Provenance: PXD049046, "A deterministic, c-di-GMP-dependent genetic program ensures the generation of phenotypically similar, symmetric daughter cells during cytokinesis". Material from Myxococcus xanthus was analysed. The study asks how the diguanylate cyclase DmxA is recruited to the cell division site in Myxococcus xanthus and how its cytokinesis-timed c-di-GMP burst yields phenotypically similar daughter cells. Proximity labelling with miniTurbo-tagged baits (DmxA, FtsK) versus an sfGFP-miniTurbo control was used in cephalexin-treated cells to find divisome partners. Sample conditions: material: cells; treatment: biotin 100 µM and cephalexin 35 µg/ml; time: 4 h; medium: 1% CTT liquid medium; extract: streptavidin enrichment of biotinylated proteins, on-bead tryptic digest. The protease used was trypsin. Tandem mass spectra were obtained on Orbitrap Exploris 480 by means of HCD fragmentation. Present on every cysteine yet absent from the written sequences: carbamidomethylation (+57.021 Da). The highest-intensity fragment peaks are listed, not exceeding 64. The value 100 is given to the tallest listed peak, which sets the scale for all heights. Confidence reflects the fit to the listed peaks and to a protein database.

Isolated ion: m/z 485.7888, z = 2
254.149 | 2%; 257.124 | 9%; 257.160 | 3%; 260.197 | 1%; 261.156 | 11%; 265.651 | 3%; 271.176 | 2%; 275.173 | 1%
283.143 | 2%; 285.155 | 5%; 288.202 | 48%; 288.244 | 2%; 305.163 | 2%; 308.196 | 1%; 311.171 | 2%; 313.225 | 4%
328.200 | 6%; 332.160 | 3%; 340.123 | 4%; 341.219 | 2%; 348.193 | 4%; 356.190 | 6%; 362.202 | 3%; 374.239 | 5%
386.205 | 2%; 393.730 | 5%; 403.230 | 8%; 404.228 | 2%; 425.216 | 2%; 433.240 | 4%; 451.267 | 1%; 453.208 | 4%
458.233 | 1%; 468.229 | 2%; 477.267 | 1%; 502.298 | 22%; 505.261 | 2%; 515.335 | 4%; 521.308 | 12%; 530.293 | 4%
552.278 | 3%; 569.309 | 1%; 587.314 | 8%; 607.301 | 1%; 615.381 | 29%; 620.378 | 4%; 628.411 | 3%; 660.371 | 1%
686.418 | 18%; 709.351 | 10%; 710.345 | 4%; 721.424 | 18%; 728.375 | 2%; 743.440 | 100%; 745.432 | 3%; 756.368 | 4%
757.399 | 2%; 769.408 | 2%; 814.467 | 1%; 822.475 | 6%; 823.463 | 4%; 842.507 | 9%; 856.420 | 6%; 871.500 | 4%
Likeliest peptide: GAVGAIVDLR 0.99
Formula: C42H75N13O13
Backbone bonds with an ion: 7 of 9
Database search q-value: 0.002
Neutral mass: 969.563 Da
Order taken from the database: G1-A2, L9-R10
Annotation: 743.440 [y(7)], 288.202 [y(2)], 615.381 [y(5)], 502.298 [y(4)], 686.418 [y(6)], 842.507 [y(8)], 403.230 [y(3)], 356.190 [b(5)], 328.200 [a(5)], 285.155 [b(4)], 257.160 [a(4)], 271.176 [y(2)-NH3], 386.205 [y(3)-NH3], 341.219 [internal VGAI], 308.196 [y(5)++], 451.267 [b(6)-H2O]